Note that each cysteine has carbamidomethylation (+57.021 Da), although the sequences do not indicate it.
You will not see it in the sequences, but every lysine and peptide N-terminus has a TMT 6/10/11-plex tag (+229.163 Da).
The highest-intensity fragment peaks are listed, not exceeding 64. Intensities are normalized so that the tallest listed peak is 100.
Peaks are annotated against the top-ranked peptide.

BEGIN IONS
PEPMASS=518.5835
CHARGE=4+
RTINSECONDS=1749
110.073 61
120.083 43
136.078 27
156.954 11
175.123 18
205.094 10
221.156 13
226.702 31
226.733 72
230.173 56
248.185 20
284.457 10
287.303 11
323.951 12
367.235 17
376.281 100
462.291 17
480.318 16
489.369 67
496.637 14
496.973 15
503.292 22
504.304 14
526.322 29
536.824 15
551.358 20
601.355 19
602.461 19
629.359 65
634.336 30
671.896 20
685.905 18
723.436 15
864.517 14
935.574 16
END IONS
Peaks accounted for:
110.073  H immonium
230.173  whole tag
367.235  b1
376.281  y1
480.318  b2
489.369  y2
536.824  b8(2+)
551.358  b3
602.461  y3
629.359  b10(2+)
685.905  b11(2+)
864.517  b6
935.574  b7
Top hit: HLALEAAHQGIVLLK
Probability correct: 99%
Alternatives: nothing close
PTMs: only the fixed ones; Formula: C90[13C]8H165N23[15N]2O23; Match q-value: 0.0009

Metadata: The sample material stems from Arabidopsis thaliana. Sample details: material: whole seedlings. The protease here was trypsin. Spectra were acquired by HCD fragmentation; the instrument was Q Exactive.